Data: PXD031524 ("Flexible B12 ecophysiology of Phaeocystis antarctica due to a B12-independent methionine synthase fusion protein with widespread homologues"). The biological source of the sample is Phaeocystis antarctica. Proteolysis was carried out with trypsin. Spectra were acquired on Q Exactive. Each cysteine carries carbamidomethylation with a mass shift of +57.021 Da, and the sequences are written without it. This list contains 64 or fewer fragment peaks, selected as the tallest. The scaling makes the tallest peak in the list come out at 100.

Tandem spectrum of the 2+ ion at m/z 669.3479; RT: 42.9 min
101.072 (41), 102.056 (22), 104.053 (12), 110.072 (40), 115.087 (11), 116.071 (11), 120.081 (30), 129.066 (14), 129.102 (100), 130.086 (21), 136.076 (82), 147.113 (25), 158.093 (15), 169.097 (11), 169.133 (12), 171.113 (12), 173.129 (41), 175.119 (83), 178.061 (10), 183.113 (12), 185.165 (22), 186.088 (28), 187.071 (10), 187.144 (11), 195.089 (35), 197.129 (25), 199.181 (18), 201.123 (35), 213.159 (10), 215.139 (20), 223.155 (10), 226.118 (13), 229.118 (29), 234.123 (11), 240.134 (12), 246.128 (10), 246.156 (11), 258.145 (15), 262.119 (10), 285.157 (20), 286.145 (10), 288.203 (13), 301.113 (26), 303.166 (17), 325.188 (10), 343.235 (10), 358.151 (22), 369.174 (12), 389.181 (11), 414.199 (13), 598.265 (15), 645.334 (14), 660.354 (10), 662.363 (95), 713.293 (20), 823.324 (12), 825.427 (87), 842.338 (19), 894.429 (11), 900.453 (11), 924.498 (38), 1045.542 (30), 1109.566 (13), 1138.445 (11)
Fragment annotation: 175.119 -> y1, 662.363 -> y5, 825.427 -> y6, 924.498 -> y7, 1109.566 -> y9, 229.118 -> b2, 414.199 -> b4, 158.093 -> y1-NH3, 645.334 -> y5-NH3, 201.123 -> a2, 258.145 -> a3, 285.157 -> int GQV, 301.113 -> int DGQ, 389.181 -> int PYQ, 101.072 -> immonium Q, 136.076 -> immonium Y
What it could be:
- LDGQVYPYQVR	99%
Mods: none | Theoretical neutral mass: 1336.6776 Da | Precursor mass error: +2.8 ppm | Backbone bonds with an ion: 5 of 10 | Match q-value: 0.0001 | Protein: Uncharacterized protein (PANT1444_LOCUS12319, A0A7S0ERR7) | Position in protein: 41-51 | Species: Phaeocystis antarctica | Observed mass: 1336.681 Da | Order not fixed by the main ion series: L1-D2, G3-Q4, P7-V10